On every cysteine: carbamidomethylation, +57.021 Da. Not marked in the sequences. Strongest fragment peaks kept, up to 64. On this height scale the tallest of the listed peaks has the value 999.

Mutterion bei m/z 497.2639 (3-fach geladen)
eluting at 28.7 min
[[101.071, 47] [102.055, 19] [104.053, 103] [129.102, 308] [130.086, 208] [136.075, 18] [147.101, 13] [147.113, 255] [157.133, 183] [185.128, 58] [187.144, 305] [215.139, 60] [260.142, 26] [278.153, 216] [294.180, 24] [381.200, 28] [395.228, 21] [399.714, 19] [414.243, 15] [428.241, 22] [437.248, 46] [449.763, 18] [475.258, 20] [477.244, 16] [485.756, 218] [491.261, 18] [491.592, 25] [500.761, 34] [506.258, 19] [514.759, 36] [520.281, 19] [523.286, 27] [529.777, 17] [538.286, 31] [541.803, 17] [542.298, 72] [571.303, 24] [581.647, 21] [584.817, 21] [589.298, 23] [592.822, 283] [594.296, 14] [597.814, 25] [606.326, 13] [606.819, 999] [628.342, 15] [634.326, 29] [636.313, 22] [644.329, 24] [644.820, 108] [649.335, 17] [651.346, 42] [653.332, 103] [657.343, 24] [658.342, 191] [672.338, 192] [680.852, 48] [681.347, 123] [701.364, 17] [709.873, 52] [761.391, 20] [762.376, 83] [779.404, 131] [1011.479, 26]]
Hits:
1. ALTERQRDLEMK: 0.99
Modifications: none; Protein match: Growth arrest-specific protein 7 (GAS7, O60861); Taxon: Homo sapiens; Measured neutral mass: 1488.770 Da; Stretches of unproven order: T3-E4, R5-R7
Peak assignments:
101.071  Imm-Q
102.055  Imm-E
104.053  Imm-M
129.102  y1-H2O
130.086  y1-NH3
147.113  y1
157.133  a2
185.128  b2
260.142  y2-H2O
278.153  y2
428.241  b7++
477.244  b8-NH3++
485.756  b8++
491.261  precursor-H2O+++
491.592  precursor-NH3+++
520.281  y4
529.777  y8-NH3++
538.286  y8++
542.298  b9++
594.296  y9-NH3++
597.814  b10-H2O++
606.819  b10++
644.329  y10-H2O++
644.820  y10-NH3++
653.332  y10++
672.338  b11++
701.364  y11-NH3++
709.873  y11++
Apparently also in the isolation window: TLQQQTFK/2 at m/z 497.27, with b2 215.139, y2 294.180, y3 395.228, y4 523.286, y5 651.346, y6 779.404

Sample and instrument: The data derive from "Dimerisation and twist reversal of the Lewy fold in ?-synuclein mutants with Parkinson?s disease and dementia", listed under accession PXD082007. In terms of species, the sample is from Homo sapiens. Digestion enzyme: trypsin. The data were collected using HCD fragmentation.